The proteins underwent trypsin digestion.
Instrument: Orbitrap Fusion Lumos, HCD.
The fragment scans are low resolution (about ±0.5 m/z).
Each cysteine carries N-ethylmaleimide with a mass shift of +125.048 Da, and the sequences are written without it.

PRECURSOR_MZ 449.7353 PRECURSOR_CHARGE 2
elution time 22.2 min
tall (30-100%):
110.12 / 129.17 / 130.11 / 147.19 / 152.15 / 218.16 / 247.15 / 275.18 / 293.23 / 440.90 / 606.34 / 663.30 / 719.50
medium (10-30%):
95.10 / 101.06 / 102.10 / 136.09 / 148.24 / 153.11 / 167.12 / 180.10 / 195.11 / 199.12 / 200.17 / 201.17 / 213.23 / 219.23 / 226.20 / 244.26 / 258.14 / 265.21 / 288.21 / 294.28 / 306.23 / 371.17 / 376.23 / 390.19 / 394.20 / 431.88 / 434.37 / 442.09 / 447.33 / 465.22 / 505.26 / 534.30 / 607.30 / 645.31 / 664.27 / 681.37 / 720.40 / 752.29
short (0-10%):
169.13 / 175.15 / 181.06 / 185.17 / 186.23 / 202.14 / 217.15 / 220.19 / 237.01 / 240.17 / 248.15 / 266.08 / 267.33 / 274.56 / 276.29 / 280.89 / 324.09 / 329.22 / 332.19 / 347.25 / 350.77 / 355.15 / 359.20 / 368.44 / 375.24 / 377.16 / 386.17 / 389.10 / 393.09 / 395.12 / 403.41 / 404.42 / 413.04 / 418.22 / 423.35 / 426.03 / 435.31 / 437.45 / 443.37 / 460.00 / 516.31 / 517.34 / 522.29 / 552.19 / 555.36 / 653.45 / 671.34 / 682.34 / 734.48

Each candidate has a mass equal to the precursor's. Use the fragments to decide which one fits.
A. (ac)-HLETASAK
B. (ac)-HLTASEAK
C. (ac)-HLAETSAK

B.

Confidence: 90%
Interpreted peaks:
110.12  imm. H
129.17  y1-H2O
147.19  y1
152.15  a1
180.10  b1
200.17  y2-H2O
201.17  y2-NH3
218.16  y2
265.21  a2
275.18  b2-H2O
293.23  b2
329.22  y3-H2O
347.25  y3
376.23  b3-H2O
394.20  b3
434.37  y4
440.90  precursor-H2O²⁺
465.22  b4
505.26  y5
534.30  b5-H2O
606.34  y6
607.30  y6 iso1
653.45  a6
663.30  b6-H2O
664.27  b6-H2O iso1
681.37  b6
682.34  b6 iso1
719.50  y7
720.40  y7 iso1